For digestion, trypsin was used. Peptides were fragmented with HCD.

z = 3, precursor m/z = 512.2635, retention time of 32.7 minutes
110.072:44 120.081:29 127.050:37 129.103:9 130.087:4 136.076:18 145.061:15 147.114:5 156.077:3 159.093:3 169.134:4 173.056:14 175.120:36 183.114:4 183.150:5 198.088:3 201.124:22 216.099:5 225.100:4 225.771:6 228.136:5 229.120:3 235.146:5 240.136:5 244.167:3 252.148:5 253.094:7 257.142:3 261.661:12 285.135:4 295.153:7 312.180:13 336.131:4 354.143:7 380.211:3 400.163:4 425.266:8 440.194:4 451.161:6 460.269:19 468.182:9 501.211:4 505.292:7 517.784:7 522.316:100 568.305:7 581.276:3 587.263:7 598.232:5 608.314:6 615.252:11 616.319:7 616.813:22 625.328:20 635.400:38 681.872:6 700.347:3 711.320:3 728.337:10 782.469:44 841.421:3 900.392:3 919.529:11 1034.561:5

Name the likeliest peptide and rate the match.
GDINTDHFLPIHR (high, 99%)

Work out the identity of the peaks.
* 110.072 = immonium H
* 120.081 = immonium F
* 145.061 = a2
* 173.056 = b2
* 175.120 = y1
* 198.088 = NT-18 internal
* 201.124 = DI-28 internal
* 216.099 = NT internal
* 225.100 = DH-28 internal
* 228.136 = IN internal
* 229.120 = DI internal
* 253.094 = DH internal
* 257.142 = HF-28 internal
* 261.661 = y4^2+
* 285.135 = HF internal
* 295.153 = y2-17
* 312.180 = y2
* 336.131 = TDH-18 internal
* 354.143 = TDH internal
* 400.163 = DHF internal
* 425.266 = y3
* 460.269 = y7^2+
* 468.182 = NTDH internal
* 501.211 = TDHF internal
* 505.292 = y4-17
* 517.784 = y8^2+
* 522.316 = y4
* 568.305 = y9^2+
* 616.319 = y10-18^2+
* 616.813 = y10-17^2+
* 625.328 = y10^2+
* 635.400 = y5
* 681.872 = y11^2+
* 782.469 = y6
* 900.392 = b8
* 919.529 = y7
* 1034.561 = y8

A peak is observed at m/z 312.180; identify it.
m/z 312.180 = y2; the last 2 residues (HR), charge 1+.